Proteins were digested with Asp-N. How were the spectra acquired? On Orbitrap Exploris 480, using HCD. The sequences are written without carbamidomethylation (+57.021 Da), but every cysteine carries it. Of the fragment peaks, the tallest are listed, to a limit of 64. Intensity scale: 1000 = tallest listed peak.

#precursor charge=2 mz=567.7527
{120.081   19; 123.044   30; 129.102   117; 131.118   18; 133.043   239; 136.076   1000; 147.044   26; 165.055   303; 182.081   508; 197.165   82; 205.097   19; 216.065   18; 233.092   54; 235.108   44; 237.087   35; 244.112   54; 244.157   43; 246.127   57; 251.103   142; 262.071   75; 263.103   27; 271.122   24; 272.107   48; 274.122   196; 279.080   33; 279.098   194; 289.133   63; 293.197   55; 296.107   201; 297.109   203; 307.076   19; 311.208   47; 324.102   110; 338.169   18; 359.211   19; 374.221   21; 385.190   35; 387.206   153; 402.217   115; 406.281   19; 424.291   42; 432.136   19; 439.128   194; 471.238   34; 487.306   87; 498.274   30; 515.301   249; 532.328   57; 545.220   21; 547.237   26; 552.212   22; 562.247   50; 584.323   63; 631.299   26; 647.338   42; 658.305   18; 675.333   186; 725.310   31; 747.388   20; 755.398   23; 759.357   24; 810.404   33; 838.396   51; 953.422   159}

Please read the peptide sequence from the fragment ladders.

Precursor at m/z 567.7527 and 2+, hence neutral mass 1133.491 Da.

b ladder, read from the N-terminal end, beginning with a proton (1.007):
b2 289.133: +288.126 = perhaps C(+57.02) + K (order unknown)
b3 402.217: +113.084 = L/I
b4 515.301: +113.084 = L/I
b5 675.333: +160.032 = C(+57.02)
b6 838.396: +163.063 = Y
b7 953.422: +115.026 = D
MH+ less water exceeds the last b ion by 163.07, corresponding to Y

Putting the steps together: [288.126]LLCYDY. This is not a full sequence. I and L are not distinguished.

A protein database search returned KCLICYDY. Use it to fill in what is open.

The gap of 288.126 is KC[+57.0215], calculated 288.126.
The peptide's calculated mass is 1133.489 Da.

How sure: confident
Assignments: 133.043 [immonium C(cam)] | 136.076 [immonium Y] | 182.081 [y1] | 246.127 [int(CL-CO)] | 271.122 [b2-H2O] | 272.107 [b2-NH3] | 274.122 [int(CL)] | 279.098 [y2-H2O] | 289.133 [b2] | 296.107 [int(CY-CO)] | 297.109 [y2] | 324.102 [int(CY)] | 338.169 [b5^2] | 374.221 [a3] | 385.190 [b3-NH3] | 387.206 [int(CLI)] | 402.217 [b3] | 439.128 [int(CYD)] | 487.306 [a4] | 498.274 [b4-NH3] | 515.301 [b4] | 547.237 [int(CLIC)] | 552.212 [int(ICYD)] | 647.338 [a5] | 658.305 [b5-NH3] | 675.333 [b5] | 810.404 [a6] | 838.396 [b6] | 953.422 [b7]